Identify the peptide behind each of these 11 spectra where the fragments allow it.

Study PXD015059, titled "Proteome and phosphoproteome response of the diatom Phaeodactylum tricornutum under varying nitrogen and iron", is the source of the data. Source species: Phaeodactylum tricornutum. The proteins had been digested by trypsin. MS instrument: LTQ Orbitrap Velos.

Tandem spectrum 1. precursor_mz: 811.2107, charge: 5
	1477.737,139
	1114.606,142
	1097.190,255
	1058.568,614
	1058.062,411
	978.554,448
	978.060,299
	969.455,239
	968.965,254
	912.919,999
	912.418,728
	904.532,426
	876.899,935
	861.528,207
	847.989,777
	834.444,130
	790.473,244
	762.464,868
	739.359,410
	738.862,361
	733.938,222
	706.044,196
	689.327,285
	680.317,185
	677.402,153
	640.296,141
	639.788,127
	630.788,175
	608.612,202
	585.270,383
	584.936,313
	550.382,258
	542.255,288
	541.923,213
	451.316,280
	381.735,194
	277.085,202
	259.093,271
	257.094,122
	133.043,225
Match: QDILHEHYTGTVVMEALC[+57.0215]M[+15.9949]IDLLNQHIVPDVK[+304.2054]
Conf.: 0.90
Modified residues: carbamidomethylation on C18, oxidation on M19 and an iTRAQ 8-plex tag on K32 | Calculated mass: 4051.0524 Da | Protein's organism: Phaeodactylum tricornutum
Annotation: 133.043: imm C(cam), 381.735: y4 2+, 451.316: y1, 542.255: b14 3+, 550.382: y2, 585.270: b15 3+, 639.788: b11-NH3 2+, 677.402: y9 2+, 689.327: b12-NH3 2+, 733.938: y10 2+, 738.862: b13-NH3 2+, 739.359: b13-NH3 2+ iso1, 762.464: y4, 790.473: y11 2+, 847.989: y12 2+, 861.528: y5, 904.532: y13 2+, 912.919: b16 2+, 978.060: y14 2+, 978.554: y14 2+ iso1, 1058.062: y15 2+, 1058.568: y15 2+ iso1, 1114.606: y16 2+

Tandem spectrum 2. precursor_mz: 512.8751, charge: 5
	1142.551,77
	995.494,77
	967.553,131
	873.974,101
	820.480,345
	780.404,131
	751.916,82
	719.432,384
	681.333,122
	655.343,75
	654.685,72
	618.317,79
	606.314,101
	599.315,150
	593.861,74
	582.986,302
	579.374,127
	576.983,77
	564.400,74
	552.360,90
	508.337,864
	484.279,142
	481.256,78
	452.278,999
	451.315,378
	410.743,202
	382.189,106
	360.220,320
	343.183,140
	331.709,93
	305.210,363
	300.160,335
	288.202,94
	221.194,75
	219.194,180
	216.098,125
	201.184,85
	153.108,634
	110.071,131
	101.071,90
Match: [+304.2054]-FM[+15.9949]SQPFHVAEVFTGT[-18.0106]AGK[+304.2054]
Conf.: 0.90
Modified residues: an iTRAQ 8-plex tag on the N-terminus, oxidation on M2, dehydration on T15 and an iTRAQ 8-plex tag on K18 | Calculated mass: 2559.3405 Da | Protein's organism: Phaeodactylum tricornutum
Annotation: 101.071: imm Q, 110.071: imm H, 216.098: int(SQ), 305.210: cleaved tag, 331.709: y4 2+, 360.220: y5 2+, 382.189: int(PFH), 410.743: y6 2+, 451.315: y1, 452.278: b1, 481.256: int(PFHV), 484.279: y7 2+, 508.337: y2, 579.374: y3, 582.986: y14 3+, 599.315: b2, 654.685: y16 3+, 681.333: int(PFHVAE), 719.432: y5, 751.916: y12 2+, 820.480: y6, 873.974: y14 2+, 967.553: y7

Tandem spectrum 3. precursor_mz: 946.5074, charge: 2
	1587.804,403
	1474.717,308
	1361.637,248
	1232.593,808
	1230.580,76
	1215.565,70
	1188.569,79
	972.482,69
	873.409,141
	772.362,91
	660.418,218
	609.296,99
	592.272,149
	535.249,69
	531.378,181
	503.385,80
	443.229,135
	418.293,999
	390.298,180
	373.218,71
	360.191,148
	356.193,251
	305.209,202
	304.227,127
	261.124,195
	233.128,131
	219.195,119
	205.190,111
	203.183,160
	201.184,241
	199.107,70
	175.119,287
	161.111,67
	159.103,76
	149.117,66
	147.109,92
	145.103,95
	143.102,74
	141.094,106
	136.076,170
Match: not identified

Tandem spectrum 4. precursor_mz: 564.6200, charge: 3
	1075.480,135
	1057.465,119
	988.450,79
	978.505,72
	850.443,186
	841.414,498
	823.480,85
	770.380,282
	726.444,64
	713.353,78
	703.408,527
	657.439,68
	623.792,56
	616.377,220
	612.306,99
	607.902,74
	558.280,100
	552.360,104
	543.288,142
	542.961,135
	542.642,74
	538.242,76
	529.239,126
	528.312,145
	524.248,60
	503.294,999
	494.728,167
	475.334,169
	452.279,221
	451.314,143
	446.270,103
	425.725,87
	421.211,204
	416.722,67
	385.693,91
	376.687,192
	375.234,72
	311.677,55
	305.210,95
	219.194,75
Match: [+304.2054]-FC[+57.0215]TGAM[+15.9949]SLGALSR picked at isotope +1
Conf.: 0.99
Modified residues: an iTRAQ 8-plex tag on the N-terminus, carbamidomethylation on C2 and oxidation on M6 | Calculated mass: 1689.8485 Da | Protein's organism: Phaeodactylum tricornutum
Annotation: 305.210: cleaved tag, 375.234: y3, 416.722: y8-H2O 2+, 425.725: y8 2+, 446.270: y4, 452.279: b1, 503.294: y5, 558.280: precursor-H2O 3+, 612.306: b2, 616.377: y6, 703.408: y7, 713.353: b3, 770.380: b4, 841.414: b5, 850.443: y8, 978.505: y10, 988.450: b6, 1057.465: b7-H2O, 1075.480: b7

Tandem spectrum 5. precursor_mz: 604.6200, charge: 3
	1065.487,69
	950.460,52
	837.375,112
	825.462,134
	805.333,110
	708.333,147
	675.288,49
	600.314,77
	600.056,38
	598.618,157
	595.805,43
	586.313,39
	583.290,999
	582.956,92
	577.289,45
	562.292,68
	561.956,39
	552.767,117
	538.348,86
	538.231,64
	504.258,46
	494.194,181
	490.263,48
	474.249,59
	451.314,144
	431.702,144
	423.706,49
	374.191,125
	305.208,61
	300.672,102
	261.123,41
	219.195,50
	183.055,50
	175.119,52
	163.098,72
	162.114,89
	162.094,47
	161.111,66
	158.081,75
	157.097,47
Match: [+304.2054]-AAHM[+31.9898]DLEGITM[+15.9949]DR
Conf.: 0.90
Modified residues: an iTRAQ 8-plex tag on the N-terminus, dioxidation on M4 and oxidation on M11 | Calculated mass: 1810.8496 Da | Protein's organism: Phaeodactylum tricornutum
Annotation: 175.119: y1, 374.191: b4 2+, 431.702: b5 2+, 538.231: y4, 552.767: b7 2+, 583.290: precursor-CH4SO 3+, 598.618: precursor-H2O 3+, 708.333: y6, 837.375: y7, 950.460: y8, 1065.487: y9

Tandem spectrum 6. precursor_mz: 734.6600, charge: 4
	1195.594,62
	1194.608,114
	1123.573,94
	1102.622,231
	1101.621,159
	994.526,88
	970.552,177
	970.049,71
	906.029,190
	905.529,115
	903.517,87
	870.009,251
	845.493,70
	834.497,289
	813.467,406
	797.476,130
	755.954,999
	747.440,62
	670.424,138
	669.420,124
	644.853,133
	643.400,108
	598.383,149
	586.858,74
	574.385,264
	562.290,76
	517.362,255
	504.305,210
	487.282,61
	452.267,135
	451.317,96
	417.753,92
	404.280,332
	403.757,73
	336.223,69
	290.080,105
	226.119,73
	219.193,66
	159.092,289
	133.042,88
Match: [+304.2054]-VLGPYC[+57.0215]EALDPQLAFIAYK[+304.2054]R picked at isotope +3
Conf.: 0.99
Modified residues: an iTRAQ 8-plex tag on the N-terminus, carbamidomethylation on C6 and an iTRAQ 8-plex tag on K19 | Calculated mass: 2931.6142 Da | Protein's organism: Phaeodactylum tricornutum
Annotation: 133.042: imm C(cam), 226.119: int(PQ), 290.080: int(C[+57.0215]E), 404.280: b1, 504.305: y10 3+, 517.362: b2, 574.385: b3, 586.858: y7 2+, 643.400: y8 2+, 747.440: y10-NH3 2+, 755.954: y10 2+, 813.467: y11 2+, 834.497: b5, 870.009: y12 2+, 905.529: y13 2+, 906.029: y13 2+ iso1, 970.049: y14 2+, 970.552: y14 2+ iso1, 994.526: b6, 1123.573: b7, 1194.608: b8

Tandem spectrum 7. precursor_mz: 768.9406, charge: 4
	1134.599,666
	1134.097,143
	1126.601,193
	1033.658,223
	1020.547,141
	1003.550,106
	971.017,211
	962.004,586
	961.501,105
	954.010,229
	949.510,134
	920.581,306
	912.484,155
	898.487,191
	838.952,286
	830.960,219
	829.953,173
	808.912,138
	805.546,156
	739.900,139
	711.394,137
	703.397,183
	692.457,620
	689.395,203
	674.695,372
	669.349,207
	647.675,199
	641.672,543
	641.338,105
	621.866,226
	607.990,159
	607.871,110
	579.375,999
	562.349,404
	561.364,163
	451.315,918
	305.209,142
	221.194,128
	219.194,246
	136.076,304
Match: [+304.2054]-K[+304.2054]YDNLYGP[+15.9949]TYTVLDLLQK[+304.2054]
Conf.: 0.50
Annotation: 136.076: imm Y, 305.209: cleaved tag, 451.315: y1, 561.364: y2-H2O, 562.349: y2-NH3, 579.375: y2, 621.866: b5 2+, 692.457: y3, 703.397: b6 2+, 805.546: y4, 829.953: b9-H2O 2+, 838.952: b9 2+, 920.581: y5, 962.004: b11-H2O 2+, 971.017: b11 2+, 1020.547: b12 2+, 1033.658: y6, 1134.599: b14 2+

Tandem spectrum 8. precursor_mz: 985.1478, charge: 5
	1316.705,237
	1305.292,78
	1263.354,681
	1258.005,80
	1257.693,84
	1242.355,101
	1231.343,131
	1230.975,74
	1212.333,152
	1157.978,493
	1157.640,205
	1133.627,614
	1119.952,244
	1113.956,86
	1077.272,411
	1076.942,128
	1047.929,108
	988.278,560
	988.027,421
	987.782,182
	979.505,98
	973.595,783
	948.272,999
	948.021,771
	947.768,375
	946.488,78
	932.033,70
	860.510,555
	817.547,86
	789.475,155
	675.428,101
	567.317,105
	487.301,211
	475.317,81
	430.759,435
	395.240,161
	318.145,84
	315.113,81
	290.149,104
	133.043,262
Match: [+304.2054]-GITVNAIC[+57.0215]P[+15.9949]GYIESDMTAVLDEAYLEK[+304.2054]VAEIIPLK[+304.2054]R picked at isotope +1
Conf.: 0.35
Other candidates: [+304.2054]-GITVNAIC[+57.0215]PGYIESDM[+15.9949]TAVLDEAYLEK[+304.2054]VAEIIPLK[+304.2054]R picked at isotope +1 [0.25]
Same sequence; the site is what is uncertain.
Annotation (best match): 133.043: imm C(cam), 475.317: b2, 675.428: b4, 789.475: b5, 817.547: y4, 860.510: b6, 973.595: b7, 1133.627: b8, 1263.354: y28 3+, 1316.705: y29 3+

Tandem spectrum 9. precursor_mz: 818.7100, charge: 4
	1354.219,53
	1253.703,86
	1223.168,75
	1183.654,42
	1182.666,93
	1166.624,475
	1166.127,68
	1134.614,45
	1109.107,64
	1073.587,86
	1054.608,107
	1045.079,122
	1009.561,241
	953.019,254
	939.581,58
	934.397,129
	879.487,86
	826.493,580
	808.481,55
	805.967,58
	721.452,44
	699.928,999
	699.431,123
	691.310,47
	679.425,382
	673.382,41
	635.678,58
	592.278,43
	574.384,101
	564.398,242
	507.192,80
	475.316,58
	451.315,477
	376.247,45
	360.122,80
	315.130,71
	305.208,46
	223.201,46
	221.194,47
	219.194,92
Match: [+304.2054]-AVVFSSAK[+304.2054]PDM[+15.9949]FIAGADIFDIK[+304.2054] picked at isotope +1
Conf.: 0.98
Modified residues: an iTRAQ 8-plex tag on the N-terminus, an iTRAQ 8-plex tag on K8, oxidation on M11 and an iTRAQ 8-plex tag on K22 | Calculated mass: 3269.8138 Da | Protein's organism: Phaeodactylum tricornutum
Annotation: 315.130: int(AGAD), 360.122: int(PDM[+15.9949]), 376.247: b1, 451.315: y1, 475.316: b2, 507.192: int(PDM[+15.9949]F), 564.398: y2, 574.384: b3, 679.425: y3, 691.310: int(PDM[+15.9949]FIA), 699.928: b8 2+, 721.452: b4, 805.967: b10 2+, 808.481: b5, 826.493: y4, 879.487: b11 2+, 939.581: y5, 953.019: b12 2+, 1009.561: b13 2+, 1045.079: b14 2+, 1054.608: y6, 1073.587: b15 2+, 1109.107: b16 2+, 1166.624: b17 2+, 1182.666: y8, 1223.168: b18 2+, 1253.703: y9, 1354.219: b20 2+

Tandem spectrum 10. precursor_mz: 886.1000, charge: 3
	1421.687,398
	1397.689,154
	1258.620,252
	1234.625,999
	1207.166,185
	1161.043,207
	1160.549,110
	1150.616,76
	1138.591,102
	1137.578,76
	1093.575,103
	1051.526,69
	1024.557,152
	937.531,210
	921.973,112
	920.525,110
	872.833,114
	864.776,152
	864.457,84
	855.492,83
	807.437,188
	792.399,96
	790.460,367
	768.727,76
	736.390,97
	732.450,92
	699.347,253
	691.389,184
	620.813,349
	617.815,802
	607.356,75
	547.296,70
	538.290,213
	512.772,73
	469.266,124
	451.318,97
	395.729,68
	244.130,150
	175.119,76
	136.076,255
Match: [+304.2054]-DTGIVFSSM[+15.9949]YPGC[+57.0215]IAETALFR picked at isotope +1
Conf.: 0.99
Modified residues: an iTRAQ 8-plex tag on the N-terminus, oxidation on M9 and carbamidomethylation on C13 | Calculated mass: 2654.3027 Da | Protein's organism: Phaeodactylum tricornutum
Annotation: 136.076: imm Y, 175.119: y1, 607.356: y5, 617.815: y11 2+, 691.389: b4, 699.347: y12 2+, 736.390: y6, 790.460: b5, 807.437: y7, 920.525: y8, 937.531: b6, 1024.557: b7, 1093.575: b8-H2O, 1137.578: y10, 1138.591: y10 iso1, 1234.625: y11, 1258.620: b9, 1397.689: y12, 1421.687: b10

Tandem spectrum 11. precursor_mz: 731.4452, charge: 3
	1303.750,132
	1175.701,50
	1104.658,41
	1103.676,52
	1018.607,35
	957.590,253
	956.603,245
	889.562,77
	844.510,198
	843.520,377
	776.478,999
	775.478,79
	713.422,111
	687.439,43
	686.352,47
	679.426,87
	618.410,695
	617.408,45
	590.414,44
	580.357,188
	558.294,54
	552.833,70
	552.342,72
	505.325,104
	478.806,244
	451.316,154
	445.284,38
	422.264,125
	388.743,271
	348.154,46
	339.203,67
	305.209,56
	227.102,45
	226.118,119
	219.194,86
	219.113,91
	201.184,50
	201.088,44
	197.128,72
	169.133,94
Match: [+304.2054]-SLLPQIFAQ[+0.9840]LPVEK[+304.2054]
Conf.: 0.80
Other candidates: [+304.2054]-SLLPQIFAQLPVEK[+304.2054] picked at isotope +1 [0.10]
Either deamidation, or the instrument picked a heavier isotope.
Protein's organism: Phaeodactylum tricornutum
Annotation (best match): 169.133: int(PV-CO), 197.128: int(PV), 201.088: int(AQ[+0.9840]), 219.113: int(FA), 226.118: int(PQ), 305.209: cleaved tag, 339.203: int(LPQ), 348.154: int(FAQ[+0.9840]), 388.743: y4 2+, 445.284: y5 2+, 451.316: y1, 505.325: b2, 580.357: y2, 590.414: a3, 618.410: b3, 679.426: y3, 686.352: int(PQIFAQ[+0.9840]), 776.478: y4, 843.520: b5, 889.562: y5, 956.603: b6, 1018.607: y6, 1103.676: b7, 1303.750: b9